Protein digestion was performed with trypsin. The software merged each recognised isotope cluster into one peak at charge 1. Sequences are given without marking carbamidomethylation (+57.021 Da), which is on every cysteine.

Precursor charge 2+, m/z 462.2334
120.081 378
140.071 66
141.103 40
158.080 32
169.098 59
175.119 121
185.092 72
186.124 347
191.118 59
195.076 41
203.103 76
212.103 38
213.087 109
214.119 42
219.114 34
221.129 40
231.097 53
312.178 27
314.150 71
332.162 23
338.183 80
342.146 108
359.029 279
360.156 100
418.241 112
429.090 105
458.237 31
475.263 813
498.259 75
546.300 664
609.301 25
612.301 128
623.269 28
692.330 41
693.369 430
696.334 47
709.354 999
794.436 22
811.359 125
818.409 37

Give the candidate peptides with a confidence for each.
ETFAGGSVR
Confidence: secure

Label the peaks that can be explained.
imm. F = 120.081, y(1)+ = 175.119, int FA-CO = 191.118, a(2)+ = 203.103, b(2)-H2O+ = 213.087, int FA = 219.114, b(2)+ = 231.097, y(7)-H2O++ = 338.183, b(3)-H2O+ = 360.156, y(4)+ = 418.241, y(5)-NH3+ = 458.237, y(5)+ = 475.263, y(6)+ = 546.300, y(7)+ = 693.369